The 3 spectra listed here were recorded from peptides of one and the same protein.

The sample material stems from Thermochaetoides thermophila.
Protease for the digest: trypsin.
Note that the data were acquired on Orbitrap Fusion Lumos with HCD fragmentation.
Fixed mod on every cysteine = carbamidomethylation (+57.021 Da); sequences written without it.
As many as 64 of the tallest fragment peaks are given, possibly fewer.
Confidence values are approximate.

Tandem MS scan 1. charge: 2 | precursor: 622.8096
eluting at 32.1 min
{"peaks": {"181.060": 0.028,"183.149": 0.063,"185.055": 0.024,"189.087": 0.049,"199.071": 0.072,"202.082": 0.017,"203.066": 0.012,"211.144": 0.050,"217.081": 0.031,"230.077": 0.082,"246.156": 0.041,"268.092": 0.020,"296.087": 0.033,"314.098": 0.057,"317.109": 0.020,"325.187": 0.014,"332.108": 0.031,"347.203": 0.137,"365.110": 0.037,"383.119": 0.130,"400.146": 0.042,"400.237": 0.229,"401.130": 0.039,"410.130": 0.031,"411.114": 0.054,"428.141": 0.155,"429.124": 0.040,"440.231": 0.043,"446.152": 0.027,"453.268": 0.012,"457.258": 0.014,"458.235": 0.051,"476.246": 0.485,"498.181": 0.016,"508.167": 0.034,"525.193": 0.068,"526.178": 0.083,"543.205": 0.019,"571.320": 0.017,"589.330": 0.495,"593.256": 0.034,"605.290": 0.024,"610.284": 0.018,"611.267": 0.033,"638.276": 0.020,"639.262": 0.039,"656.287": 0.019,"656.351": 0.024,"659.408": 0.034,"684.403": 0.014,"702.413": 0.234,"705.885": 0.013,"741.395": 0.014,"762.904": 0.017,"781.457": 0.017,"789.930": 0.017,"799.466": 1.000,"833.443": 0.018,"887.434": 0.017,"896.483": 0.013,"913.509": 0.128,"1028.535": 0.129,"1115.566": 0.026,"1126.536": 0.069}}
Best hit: ESDNPLIETAR
Confidence: 99%
Marked peaks:
183.149,internal PL-CO
185.055,internal SD-H2O
189.087,a2
199.071,b2-H2O
202.082,internal DN-CO
203.066,internal SD
211.144,internal PL
217.081,b2
230.077,internal DN
246.156,y2
314.098,b3-H2O
317.109,internal SDN
325.187,internal NPL
332.108,b3
347.203,y3
400.237,y7++
428.141,b4-H2O
429.124,b4-NH3
446.152,b4
453.268,internal PLIE
457.258,y8++
458.235,y4-H2O
476.246,y4
525.193,b5-H2O
526.178,b5-NH3
543.205,b5
571.320,y5-H2O
589.330,y5
638.276,b6-H2O
639.262,b6-NH3
656.287,b6
684.403,y6-H2O
702.413,y6
781.457,y7-H2O
799.466,y7
896.483,y8-NH3
913.509,y8
1028.535,y9
1115.566,y10

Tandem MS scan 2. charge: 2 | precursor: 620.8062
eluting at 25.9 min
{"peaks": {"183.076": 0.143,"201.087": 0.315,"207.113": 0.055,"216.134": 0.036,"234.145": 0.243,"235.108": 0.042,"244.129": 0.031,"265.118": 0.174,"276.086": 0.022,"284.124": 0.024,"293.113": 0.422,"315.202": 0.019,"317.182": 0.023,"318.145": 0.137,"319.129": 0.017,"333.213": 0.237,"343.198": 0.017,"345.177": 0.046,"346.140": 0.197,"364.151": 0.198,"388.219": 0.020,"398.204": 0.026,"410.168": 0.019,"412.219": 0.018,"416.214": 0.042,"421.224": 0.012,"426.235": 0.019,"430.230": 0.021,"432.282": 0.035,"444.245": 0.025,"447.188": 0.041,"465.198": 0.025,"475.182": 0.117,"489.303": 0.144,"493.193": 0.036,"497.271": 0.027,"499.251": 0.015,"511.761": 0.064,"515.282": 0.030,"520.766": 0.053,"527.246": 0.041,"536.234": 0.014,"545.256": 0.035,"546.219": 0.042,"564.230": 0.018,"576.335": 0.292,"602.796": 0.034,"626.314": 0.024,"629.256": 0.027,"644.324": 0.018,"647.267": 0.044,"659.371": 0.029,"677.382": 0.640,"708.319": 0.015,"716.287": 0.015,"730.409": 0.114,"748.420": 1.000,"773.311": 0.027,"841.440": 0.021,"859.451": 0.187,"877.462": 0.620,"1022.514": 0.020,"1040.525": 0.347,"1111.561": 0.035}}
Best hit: EAYEATSGVVSK
Confidence: 99%
Marked peaks:
183.076,b2-H2O
201.087,b2
207.113,internal AY-CO
216.134,y2-H2O
234.145,y2
235.108,internal AY
244.129,internal SGV
265.118,internal YE-CO
293.113,internal YE
315.202,y3-H2O
333.213,y3
343.198,internal SGVV
345.177,internal TSGV
346.140,b3-H2O
364.151,b3
430.230,y9-H2O++
432.282,y4
465.198,a4
475.182,b4-H2O
489.303,y5
493.193,b4
511.761,y10-H2O++
520.766,y10++
536.234,a5
546.219,b5-H2O
564.230,b5
576.335,y6
647.267,b6-H2O
659.371,y7-H2O
677.382,y7
730.409,y8-H2O
748.420,y8
859.451,y9-H2O
877.462,y9
1022.514,y10-H2O
1040.525,y10
1111.561,y11

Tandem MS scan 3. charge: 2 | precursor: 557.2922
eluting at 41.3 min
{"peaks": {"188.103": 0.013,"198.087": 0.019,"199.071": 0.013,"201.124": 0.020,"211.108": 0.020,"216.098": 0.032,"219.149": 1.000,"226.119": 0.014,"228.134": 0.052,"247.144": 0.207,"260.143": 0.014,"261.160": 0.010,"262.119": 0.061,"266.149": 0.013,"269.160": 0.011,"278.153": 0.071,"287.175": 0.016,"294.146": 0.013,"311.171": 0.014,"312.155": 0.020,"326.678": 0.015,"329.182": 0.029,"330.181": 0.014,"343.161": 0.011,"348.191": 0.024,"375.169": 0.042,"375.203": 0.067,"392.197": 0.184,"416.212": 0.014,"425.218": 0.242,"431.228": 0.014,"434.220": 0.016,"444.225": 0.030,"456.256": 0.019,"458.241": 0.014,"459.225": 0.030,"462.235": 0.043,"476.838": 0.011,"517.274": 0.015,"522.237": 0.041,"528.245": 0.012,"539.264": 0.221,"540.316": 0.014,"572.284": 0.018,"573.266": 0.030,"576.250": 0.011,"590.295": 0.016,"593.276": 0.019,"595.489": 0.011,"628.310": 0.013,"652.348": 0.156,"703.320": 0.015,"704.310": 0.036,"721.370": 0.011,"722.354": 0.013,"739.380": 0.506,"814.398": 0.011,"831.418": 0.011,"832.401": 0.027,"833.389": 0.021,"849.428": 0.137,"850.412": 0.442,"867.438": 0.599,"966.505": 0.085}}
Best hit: FVQSLFNMK
Confidence: 99%
Marked peaks:
188.103,internal QS-CO
198.087,internal QS-H2O
201.124,internal SL
216.098,internal QS
219.149,a2
228.134,internal VQ
247.144,b2
260.143,y2-H2O
261.160,internal LF
262.119,internal FN
278.153,y2
311.171,internal QSL-H2O
326.678,y5++
329.182,internal QSL
330.181,internal SLF-H2O
348.191,internal SLF
375.169,y3-NH3
375.203,b3
392.197,y3
425.218,y7-H2O++
434.220,y7++
444.225,b4-H2O
462.235,b4
522.237,y4-NH3
539.264,y4
652.348,y5
721.370,y6-H2O
722.354,y6-NH3
739.380,y6
849.428,y7-H2O
850.412,y7-NH3
867.438,y7
966.505,y8

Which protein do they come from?
Mitochondrial import inner membrane translocase subunit TIM44 (CTHT_0056450, G0SC98, Chaetomium thermophilum).

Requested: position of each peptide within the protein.
EAYEATSGVVSK (184-195), FVQSLFNMK (324-332), ESDNPLIETAR (337-347).

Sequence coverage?
6% of the sequence (32 out of 522 residues).